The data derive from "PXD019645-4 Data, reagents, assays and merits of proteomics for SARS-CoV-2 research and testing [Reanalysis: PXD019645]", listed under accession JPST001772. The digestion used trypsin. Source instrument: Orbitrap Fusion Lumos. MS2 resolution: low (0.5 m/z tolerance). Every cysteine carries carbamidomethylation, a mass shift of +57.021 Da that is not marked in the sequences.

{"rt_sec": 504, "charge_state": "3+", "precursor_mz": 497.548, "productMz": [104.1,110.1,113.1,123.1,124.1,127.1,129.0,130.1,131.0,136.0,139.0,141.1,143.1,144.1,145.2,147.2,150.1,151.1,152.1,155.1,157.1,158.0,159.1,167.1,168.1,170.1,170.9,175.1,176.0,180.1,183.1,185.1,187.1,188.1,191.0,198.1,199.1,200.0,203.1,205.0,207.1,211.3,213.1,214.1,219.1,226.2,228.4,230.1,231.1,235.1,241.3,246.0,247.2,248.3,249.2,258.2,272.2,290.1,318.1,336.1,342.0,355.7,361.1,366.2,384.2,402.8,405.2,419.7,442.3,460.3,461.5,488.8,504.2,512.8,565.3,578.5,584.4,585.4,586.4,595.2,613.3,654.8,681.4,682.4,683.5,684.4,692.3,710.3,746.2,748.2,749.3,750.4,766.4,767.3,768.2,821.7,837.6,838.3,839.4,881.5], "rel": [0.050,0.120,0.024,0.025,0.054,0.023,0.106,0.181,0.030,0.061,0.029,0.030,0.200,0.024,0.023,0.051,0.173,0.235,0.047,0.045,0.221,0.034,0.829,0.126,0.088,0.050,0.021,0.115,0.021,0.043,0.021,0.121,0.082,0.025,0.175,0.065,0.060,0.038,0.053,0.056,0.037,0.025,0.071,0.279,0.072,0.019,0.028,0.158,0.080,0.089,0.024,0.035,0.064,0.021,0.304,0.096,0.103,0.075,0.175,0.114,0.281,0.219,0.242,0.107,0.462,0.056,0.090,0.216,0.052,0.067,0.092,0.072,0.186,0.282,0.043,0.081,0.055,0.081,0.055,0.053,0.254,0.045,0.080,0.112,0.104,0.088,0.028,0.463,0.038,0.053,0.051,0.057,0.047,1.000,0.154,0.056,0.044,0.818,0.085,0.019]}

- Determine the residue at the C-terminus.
  It is arginine (R).

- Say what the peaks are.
  104.1	imm(M)
110.1	imm(H)
157.1	y_1-H2O
159.1	imm(W)
175.1	y_1
249.2	b_2
318.1	b_3-H2O
336.1	b_3
355.7	y_5++
361.1	y_2
384.2	y_6++
419.7	y_7++
512.8	y_8++
578.5	y_9++
595.2	y_4-H2O
613.3	y_4
692.3	y_5-H2O
710.3	y_5
767.3	y_6
768.2	y_6 isotope
838.3	y_7
839.4	y_7 isotope

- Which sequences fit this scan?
  TM(+15.99)SMWAGPDHWR (0.99)